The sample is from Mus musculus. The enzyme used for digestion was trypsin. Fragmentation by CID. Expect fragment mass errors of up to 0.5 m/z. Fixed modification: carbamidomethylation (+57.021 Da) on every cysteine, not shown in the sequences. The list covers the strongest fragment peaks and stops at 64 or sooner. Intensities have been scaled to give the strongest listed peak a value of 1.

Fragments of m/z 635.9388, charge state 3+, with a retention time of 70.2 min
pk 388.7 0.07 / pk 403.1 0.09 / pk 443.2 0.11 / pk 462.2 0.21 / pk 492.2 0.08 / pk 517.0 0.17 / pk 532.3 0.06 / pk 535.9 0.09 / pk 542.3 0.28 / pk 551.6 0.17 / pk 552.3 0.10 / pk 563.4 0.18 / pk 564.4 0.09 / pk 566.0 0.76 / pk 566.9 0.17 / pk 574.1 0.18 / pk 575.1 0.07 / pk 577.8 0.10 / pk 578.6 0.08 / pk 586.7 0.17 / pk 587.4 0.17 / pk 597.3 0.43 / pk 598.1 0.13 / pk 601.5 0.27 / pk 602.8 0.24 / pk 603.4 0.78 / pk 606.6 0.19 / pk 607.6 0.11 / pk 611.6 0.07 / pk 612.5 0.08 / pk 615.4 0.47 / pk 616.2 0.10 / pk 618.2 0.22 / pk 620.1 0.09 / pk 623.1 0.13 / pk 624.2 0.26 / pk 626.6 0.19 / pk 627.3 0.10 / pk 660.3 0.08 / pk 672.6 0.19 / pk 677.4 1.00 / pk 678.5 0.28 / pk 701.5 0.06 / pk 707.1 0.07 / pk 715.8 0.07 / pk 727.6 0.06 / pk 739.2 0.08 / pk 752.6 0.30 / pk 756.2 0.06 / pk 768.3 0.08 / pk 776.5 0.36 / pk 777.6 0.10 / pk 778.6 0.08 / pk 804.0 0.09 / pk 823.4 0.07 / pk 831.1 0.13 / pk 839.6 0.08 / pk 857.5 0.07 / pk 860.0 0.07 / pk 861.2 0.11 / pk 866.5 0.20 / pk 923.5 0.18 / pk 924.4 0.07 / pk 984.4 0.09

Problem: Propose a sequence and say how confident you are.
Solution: LDS(+79.97)RAEACFVNCVER (99%)

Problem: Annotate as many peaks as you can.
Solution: 563.4 = y4+ | 677.4 = y5+ | 776.5 = y6+ | 923.5 = y7+ | 542.3 = y8++ | 577.8 = y9++ | 756.2 = y12++ | 839.6 = y13++ | 552.3 = b4+ | 823.4 = b7+ | 492.2 = b8++ | 566.0 = b9++ | 615.4 = b10++ | 672.6 = b11++ | 752.6 = b12++ | 866.5 = b14++ | 660.3 = y5-NH3+ | 517.0 = b9-H3PO4++ | 606.6 = b10-H2O++ | 857.5 = b14-H2O++ | 603.4 = p-H3PO4+++ | 564.4 = y4+ isotope | 678.5 = y5+ isotope | 777.6 = y6+ isotope | 924.4 = y7+ isotope

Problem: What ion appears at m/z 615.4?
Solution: That's b10++ at m/z 615.4, in other words the first 10 residues (LDSRAEACFV), charge 2+.